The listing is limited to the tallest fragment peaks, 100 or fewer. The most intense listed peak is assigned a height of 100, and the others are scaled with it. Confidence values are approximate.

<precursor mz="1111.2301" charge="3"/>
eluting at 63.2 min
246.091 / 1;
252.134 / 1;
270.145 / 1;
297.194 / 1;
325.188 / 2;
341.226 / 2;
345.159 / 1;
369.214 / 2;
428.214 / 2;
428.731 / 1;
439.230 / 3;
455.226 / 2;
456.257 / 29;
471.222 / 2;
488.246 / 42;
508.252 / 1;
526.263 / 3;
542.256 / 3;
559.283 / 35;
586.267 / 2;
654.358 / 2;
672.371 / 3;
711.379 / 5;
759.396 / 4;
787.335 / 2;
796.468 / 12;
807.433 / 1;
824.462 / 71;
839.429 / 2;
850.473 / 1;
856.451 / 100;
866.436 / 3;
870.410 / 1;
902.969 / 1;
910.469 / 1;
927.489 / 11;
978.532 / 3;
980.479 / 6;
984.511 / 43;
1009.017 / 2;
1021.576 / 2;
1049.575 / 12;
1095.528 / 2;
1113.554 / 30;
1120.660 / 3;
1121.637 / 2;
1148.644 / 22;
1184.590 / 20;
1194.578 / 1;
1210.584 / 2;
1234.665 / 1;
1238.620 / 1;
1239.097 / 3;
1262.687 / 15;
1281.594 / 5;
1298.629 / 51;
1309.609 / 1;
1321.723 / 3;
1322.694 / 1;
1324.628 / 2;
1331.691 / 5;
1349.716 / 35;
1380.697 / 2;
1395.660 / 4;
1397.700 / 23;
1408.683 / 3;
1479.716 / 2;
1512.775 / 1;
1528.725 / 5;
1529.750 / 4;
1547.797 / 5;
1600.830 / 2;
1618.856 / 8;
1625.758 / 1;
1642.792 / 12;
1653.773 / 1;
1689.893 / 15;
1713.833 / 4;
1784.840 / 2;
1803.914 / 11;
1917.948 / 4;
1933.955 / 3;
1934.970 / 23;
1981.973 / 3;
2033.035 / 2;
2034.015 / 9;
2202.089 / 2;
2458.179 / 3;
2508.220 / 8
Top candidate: RLADPTGLPGAVNSPTAANMVNAEGAPSIAPSER
Conf.: confident, 99%
Next best: none in contention
PTMs: none | Molecular formula: C140H231N43O49S | Monoisotopic mass: 3330.6627 Da | Precursor mass error: +1.7 ppm | Intensity explained: 90% | Protein: Calcium permease (SMACR_04124, A0A8S8ZGD2) | Species: Sordaria macrospora | Precursor neutral mass: 3330.668 Da | Order taken from the database: R1-A3, P5-T6, P9-G10, P15-T16, P31-R34
Fragment annotation: NM internal (246.091) | PTA-H2O internal (252.134) | PTA internal (270.145) | GLPG internal (325.188) | b3 (341.226) | NMV internal (345.159) | PTGL internal (369.214) | y8 2+ (428.731) | b4-NH3 (439.230) | PTAAN internal (455.226) | b4 (456.257) | y4-NH3 (471.222) | y4 (488.246) | PGAVNS internal (526.263) | y5-NH3 (542.256) | y5 (559.283) | PTAANM internal (586.267) | b6 (654.358) | y6 (672.371) | b7 (711.379) | y7 (759.396) | a8 (796.468) | b8-NH3 (807.433) | b8 (824.462) | y8-NH3 (839.429) | y8 (856.451) | y9-NH3 (910.469) | y9 (927.489) | b10 (978.532) | y10 (984.511) | b21-NH3 2+ (1009.017) | a11 (1021.576) | b11 (1049.575) | y11 (1113.554) | b12 (1148.644) | y12 (1184.590) | b25-NH3 2+ (1194.578) | b26 2+ (1238.620) | b13 (1262.687) | y13-NH3 (1281.594) | y13 (1298.629) | a14 (1321.723) | b14-H2O (1331.691) | b14 (1349.716) | y14 (1397.700) | y15 (1528.725) | b17-H2O (1600.830) | b17 (1618.856) | y16-NH3 (1625.758) | y16 (1642.792) | b18 (1689.893) | y17 (1713.833) | y18 (1784.840) | b19 (1803.914) | b20-NH3 (1917.948) | b20 (1934.970) | b23-NH3 (2202.089) | y26 (2508.220)

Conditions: Species of origin: Sordaria macrospora. Recorded for this sample: strain: R19027 (wild type); genotype: wild type; genome: PRJNA391581; material: mycelium; time: 7 days; medium: BMM liquid medium; method: trypsin digestion, pH 8. The proteins were cleaved with trypsin.